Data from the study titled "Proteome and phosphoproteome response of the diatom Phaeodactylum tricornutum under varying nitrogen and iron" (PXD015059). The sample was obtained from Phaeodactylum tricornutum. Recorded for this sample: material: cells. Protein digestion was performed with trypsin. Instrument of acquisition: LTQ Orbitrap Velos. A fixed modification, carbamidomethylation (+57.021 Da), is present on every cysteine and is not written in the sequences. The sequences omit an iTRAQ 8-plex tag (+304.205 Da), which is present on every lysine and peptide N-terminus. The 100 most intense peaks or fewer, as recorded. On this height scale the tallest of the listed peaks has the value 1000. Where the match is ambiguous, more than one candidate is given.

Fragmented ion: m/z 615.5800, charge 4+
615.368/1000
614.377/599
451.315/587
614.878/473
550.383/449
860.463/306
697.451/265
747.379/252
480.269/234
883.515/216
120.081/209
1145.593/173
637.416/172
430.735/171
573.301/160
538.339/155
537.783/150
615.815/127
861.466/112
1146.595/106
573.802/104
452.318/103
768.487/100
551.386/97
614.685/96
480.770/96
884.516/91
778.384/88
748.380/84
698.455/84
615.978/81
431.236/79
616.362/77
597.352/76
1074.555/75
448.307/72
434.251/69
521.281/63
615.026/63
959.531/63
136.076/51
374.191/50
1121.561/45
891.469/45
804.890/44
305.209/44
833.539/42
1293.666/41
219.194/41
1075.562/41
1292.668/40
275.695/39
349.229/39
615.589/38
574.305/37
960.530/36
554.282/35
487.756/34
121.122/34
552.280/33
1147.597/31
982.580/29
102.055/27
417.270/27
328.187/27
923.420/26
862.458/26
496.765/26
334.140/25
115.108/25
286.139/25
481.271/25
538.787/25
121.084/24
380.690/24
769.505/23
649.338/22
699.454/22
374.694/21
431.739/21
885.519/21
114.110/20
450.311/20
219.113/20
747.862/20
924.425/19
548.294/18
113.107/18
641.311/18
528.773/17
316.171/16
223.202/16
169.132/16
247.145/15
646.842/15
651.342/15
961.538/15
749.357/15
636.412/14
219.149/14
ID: ENTELTEYLDNPVVSK
Confidence: very strong, 98%
Also possible: none
Modifications: only the fixed ones
Molecular formula: C94[13C]14H175N25[15N]2O37
Theoretical neutral mass: 2458.3053 Da
Matched intensity: 17%
Bond coverage: 10 of 15
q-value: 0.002
Taxon: Phaeodactylum tricornutum
Neutral mass: 2458.291 Da
Residues whose order the peaks leave open: T6-E7, Y8-N11, P12-V13
Peak labels:
| m/z | ion |
|---|---|
| 102.055 | imm. E |
| 113.107 | reporter ion |
| 114.110 | reporter ion |
| 115.108 | reporter ion |
| 121.122 | reporter ion |
| 136.076 | imm. Y |
| 305.209 | cleaved tag |
| 417.270 | y5^2 |
| 434.251 | b1 |
| 451.315 | y1 |
| 452.318 | y1+i |
| 538.339 | y2 |
| 548.294 | b2 |
| 637.416 | y3 |
| 649.338 | b3 |
| 778.384 | b4 |
| 833.539 | y5 |
| 891.469 | b5 |
| 1121.561 | b7 |